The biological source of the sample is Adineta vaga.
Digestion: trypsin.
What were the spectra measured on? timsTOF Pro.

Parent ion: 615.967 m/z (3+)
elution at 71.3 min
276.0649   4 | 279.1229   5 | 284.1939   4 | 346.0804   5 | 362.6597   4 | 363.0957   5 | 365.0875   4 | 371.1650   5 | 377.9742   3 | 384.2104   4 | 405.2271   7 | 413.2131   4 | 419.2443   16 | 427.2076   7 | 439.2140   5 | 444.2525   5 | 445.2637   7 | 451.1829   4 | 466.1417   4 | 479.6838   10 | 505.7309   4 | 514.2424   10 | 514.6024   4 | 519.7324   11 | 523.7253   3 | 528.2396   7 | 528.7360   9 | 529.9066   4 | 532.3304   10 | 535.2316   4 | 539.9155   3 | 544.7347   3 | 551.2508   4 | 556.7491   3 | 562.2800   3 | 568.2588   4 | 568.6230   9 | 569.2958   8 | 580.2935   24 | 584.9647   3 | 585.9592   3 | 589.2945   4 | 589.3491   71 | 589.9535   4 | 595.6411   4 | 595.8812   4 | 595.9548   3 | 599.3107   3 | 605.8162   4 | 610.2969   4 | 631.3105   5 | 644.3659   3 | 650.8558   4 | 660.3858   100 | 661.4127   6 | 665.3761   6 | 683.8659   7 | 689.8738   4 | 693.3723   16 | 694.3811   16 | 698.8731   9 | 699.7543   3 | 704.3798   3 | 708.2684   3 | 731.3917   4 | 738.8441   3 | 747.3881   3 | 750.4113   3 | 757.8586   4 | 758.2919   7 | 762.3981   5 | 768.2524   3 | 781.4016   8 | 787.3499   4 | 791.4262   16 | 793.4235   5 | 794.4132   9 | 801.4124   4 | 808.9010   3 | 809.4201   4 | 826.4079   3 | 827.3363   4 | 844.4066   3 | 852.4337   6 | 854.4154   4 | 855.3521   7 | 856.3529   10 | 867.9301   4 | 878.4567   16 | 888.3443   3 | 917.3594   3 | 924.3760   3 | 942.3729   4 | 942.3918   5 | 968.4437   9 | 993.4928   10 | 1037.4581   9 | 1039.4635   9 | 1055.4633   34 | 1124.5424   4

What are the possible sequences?
- IPHTMIC(+57.02)DSMAGLLMR: confident

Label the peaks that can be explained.
- 419.24: y3+ +LMR
- 532.33: y4+ +L
- 589.35: y5+ +G
- 660.39: y6+ +A
- 791.43: y7+ +M
- 878.46: y8+ +S
- 993.49: y9+ +D
- 580.29: b5+
- 693.37: b6+ +I
- 427.21: b7++ +C(+57.02)
- 968.44: b8+ +D
- 1055.46: b9+ +S
- 528.24: b9++
- 568.26: y10-H2O++
- 562.28: b5-H2O+
- 1037.46: b9-H2O+
- 610.30: parent-NH3+++
- 276.06: internal C(+57.02)D
- 363.10: internal C(+57.02)DS

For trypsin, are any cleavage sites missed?
Zero missed sites.